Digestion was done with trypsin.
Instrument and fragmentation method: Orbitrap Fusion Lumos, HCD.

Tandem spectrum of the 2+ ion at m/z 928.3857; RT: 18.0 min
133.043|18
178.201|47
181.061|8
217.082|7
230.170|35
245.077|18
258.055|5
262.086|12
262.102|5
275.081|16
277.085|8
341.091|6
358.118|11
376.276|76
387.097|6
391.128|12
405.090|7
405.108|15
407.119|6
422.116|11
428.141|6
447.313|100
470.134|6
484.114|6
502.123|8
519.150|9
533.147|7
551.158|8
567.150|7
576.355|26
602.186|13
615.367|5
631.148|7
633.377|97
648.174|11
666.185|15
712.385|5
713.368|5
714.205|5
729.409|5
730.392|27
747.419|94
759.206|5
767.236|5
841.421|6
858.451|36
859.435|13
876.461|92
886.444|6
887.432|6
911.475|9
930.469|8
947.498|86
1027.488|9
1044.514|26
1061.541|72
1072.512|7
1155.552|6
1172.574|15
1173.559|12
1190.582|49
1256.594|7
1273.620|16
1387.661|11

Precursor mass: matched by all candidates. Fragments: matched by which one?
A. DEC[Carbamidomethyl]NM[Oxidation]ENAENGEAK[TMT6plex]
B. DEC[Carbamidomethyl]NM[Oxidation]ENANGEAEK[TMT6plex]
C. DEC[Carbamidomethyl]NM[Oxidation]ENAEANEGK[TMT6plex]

A, that is, DEC[Carbamidomethyl]NM[Oxidation]ENAENGEAK[TMT6plex].

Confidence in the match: 0.99
Fragment matches:
447.31 y2
633.38 y4
747.42 y5
876.46 y6
947.50 y7
376.28 y1
1061.54 y8
1190.58 y9
858.45 y6-H2O
230.17 tag ion
730.39 y5-NH3
576.36 y3
1044.51 y8-NH3
245.08 b2
133.04 imm(C(cam))
275.08 C[Carbamidomethyl]N internal
1273.62 y10-CH4SO
666.19 b5
1172.57 y9-H2O
405.11 b3
859.44 y6-NH3
602.19 b5-CH4SO
391.13 NM[Oxidation]E internal
262.09 NM[Oxidation] internal
1173.56 y9-NH3
422.12 C[Carbamidomethyl]NM[Oxidation] internal
648.17 b5-H2O
1387.66 y11-CH4SO
519.15 b4
277.09 M[Oxidation]E internal
551.16 EC[Carbamidomethyl]NM[Oxidation] internal
930.47 y7-NH3
502.12 b4-NH3
217.08 a2
387.10 b3-H2O
729.41 y5-H2O
615.37 y4-H2O